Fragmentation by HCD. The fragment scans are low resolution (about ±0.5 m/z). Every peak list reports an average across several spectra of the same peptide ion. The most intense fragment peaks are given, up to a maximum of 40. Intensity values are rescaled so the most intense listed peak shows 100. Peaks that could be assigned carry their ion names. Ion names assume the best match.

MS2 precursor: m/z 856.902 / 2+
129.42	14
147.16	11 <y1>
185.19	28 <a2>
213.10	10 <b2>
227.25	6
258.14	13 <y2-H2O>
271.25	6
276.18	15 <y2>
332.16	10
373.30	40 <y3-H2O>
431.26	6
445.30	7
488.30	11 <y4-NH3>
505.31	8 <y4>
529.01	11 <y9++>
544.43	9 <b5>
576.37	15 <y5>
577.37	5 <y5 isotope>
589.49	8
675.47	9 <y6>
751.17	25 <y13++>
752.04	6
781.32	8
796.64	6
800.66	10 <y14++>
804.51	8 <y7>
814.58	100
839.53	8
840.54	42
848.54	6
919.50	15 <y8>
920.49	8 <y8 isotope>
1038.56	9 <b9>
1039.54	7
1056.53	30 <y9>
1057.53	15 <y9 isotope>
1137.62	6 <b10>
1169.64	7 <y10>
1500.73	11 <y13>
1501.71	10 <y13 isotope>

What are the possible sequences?
IVSDEIHDEVANDEK
Assignment confidence: very strong

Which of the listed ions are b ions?
b2, b5, b9 and b10.